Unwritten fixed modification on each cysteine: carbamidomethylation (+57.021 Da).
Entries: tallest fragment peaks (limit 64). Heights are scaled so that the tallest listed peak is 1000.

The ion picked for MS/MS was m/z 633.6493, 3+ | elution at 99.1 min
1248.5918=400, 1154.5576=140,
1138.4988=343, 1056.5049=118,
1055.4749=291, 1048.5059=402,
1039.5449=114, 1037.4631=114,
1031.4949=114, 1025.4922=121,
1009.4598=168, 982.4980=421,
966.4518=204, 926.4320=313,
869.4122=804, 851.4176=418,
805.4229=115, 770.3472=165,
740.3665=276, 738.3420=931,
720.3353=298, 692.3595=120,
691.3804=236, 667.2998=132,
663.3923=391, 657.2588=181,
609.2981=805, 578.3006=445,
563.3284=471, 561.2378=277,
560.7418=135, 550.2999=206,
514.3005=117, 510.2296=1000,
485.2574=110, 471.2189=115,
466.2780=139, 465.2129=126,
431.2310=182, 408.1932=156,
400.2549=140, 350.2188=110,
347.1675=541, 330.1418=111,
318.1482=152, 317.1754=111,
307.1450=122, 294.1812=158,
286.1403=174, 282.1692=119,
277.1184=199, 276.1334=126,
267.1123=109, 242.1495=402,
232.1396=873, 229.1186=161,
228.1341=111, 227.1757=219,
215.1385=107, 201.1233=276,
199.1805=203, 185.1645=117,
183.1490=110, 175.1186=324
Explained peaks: 175.1186 [y1] | 232.1396 [y2] | 347.1675 [y3] | 510.2296 [y4] | 609.2981 [y5] | 738.3420 [y6] | 851.4176 [y7] | 966.4518 [y8] | 431.2310 [b4] | 578.3006 [b5] | 691.3804 [b6] | 805.4229 [b7] | 1048.5059 [b9] | 330.1418 [y3-NH3] | 720.3353 [y6-H2O] | 514.3005 [b5-CH4SO] | 1031.4949 [b9-NH3] | 663.3923 [a6] | 201.1233 [int. DL-CO] | 228.1341 [int. IN] | 229.1186 [int. DL] | 318.1482 [int. GIM(ox)] | 408.1932 [int. IM(ox)F] | 465.2129 [int. GIM(ox)F] | 471.2189 [int. INQD]
Peptide call: LGIM(ox)FINQDLEVYN(deam)GR (secure)
PTMs: oxidation on M4 and deamidation on N14
Chemical formula: C84H131N21O27S
Calculated monoisotopic mass: 1897.9244 Da
Precursor mass error: +0.9 ppm
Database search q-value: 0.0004
Neutral mass: 1897.926 Da
Order not shown by the fragments: L1-M4

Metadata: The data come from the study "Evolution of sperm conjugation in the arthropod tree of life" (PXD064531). The sample: organism: Cuerna striata; material: spermatostyles (pooled from several males); extract: SDS-PAGE gel slice, in-gel tryptic digest; fraction: gel slice 2. Protease used: trypsin. Spectra were acquired on Orbitrap Fusion Lumos.